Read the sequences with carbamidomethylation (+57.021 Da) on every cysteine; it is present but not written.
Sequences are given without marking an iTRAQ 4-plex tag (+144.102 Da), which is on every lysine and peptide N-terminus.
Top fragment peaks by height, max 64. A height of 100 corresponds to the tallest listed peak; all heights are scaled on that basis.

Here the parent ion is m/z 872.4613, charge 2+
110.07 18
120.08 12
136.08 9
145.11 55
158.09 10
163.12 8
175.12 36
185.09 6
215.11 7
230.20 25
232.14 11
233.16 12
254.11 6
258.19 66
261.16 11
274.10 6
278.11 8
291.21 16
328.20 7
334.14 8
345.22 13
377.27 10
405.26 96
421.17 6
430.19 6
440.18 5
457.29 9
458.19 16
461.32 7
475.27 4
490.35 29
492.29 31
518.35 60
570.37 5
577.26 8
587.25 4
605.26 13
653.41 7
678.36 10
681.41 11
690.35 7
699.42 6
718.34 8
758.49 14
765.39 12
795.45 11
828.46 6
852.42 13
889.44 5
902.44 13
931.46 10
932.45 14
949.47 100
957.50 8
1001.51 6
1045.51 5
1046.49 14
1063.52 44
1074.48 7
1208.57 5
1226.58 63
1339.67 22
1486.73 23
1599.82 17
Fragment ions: y1 175.12, y2 232.14, y3 345.22, y4 492.29, y6 678.36, y7 765.39, y8 852.42, y9 949.47, y10 1063.52, y11 1226.58, y12 1339.67, y13 1486.73, b1 258.19, b2 405.26, b3 518.35, b4 681.41, b5 795.45, y1-NH3 158.09, y2-NH3 215.11, y3-NH3 328.20, y4-NH3 475.27, y9-H2O 931.46, y9-NH3 932.45, y10-H2O 1045.51, y10-NH3 1046.49, y11-H2O 1208.57, a1 230.20, a2 377.27, a3 490.35, a4 653.41, internal-PS 185.09, internal-FI-CO 233.16, internal-FI 261.16, internal-SGE 274.10, internal-YN 278.11, internal-GEF 334.14, internal-SGEF 421.17, internal-PSSGE 458.19, internal-PSSGEF 605.26, immonium F 120.08, immonium Y 136.08, intact tag 145.11
Candidate: LFIYNPSSGEFLGR
ID confidence: confident, 99%
Formula: C79[13C]3H122N19[15N]O22 | Theoretical neutral mass: 1742.9114 Da | Precursor error: -1.9 ppm | Intensity explained: 83% | Protein match: Sodium/potassium-transporting ATPase subunit beta-3 (Atp1b3, P97370) | Residues: 18-31 | Species: Mus musculus | Observed mass: 1742.908 Da

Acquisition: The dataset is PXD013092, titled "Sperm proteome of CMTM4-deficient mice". Taxon: Mus musculus. The sample: material: sperm; itraq mix: Cmtm4 knockout and wild type. enzyme=trypsin. The peptides were measured on Q Exactive.